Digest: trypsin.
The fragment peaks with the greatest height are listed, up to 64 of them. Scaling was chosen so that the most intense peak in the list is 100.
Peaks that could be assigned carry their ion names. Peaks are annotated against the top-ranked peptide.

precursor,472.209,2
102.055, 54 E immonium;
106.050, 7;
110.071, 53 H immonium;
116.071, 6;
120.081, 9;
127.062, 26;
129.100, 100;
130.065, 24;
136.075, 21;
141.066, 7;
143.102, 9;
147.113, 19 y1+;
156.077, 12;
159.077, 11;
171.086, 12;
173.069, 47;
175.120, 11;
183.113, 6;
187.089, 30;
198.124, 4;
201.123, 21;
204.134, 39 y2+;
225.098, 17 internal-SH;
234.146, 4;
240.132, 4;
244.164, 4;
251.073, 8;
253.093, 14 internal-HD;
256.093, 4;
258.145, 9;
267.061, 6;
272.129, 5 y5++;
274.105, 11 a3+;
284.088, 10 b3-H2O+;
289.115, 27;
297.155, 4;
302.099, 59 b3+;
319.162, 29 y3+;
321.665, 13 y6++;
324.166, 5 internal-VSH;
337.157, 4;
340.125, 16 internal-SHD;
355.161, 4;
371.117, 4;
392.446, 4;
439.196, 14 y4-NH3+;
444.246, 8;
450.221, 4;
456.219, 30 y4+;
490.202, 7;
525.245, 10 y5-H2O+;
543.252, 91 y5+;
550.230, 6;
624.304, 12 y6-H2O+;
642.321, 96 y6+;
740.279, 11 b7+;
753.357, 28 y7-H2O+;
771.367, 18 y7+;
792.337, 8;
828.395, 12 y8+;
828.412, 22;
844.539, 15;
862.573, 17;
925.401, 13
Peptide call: DGEVSHDGK - 99%
PTMs: none
Molecular formula: C37H58N12O17
Share of listed intensity explained: 55%
Cleavages seen: 8 of 8
Cleavage: one end was not made by the enzyme
Residues whose order the peaks leave open: none